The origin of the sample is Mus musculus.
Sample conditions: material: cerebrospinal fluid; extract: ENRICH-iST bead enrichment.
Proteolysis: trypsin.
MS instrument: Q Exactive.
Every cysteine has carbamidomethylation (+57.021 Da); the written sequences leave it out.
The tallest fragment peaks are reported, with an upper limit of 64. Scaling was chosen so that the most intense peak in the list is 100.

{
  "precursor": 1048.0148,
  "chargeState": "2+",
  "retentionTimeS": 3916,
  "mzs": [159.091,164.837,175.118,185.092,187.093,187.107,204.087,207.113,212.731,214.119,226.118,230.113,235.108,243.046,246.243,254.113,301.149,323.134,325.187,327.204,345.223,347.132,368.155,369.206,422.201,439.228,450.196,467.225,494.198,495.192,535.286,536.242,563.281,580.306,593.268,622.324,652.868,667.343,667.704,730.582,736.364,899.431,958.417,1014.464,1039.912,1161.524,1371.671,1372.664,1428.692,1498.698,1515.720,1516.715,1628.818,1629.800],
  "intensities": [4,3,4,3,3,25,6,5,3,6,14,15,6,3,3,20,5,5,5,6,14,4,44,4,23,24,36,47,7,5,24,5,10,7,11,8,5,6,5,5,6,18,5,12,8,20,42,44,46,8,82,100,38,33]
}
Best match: N(-17.03)GVNVISGPIFDYNYNGLR
Certainty: favoured
Measured neutral mass: 2094.015 Da
What each peak is: 175.118 (y1); 345.223 (y3); 622.324 (y5); 736.364 (y6); 899.431 (y7); 1014.464 (y8); 1161.524 (y9); 1371.671 (y11); 1428.692 (y12); 1515.720 (y13); 1628.818 (y14); 254.113 (b3); 368.155 (b4); 467.225 (b5); 580.306 (b6); 667.343 (b7); 1498.698 (y13-NH3); 450.196 (b5-NH3); 563.281 (b6-NH3); 226.118 (a3); 439.228 (a5); 214.119 (int VN); 327.204 (int NVI); 1372.664 (y11 M+1); 1516.715 (y13 M+1)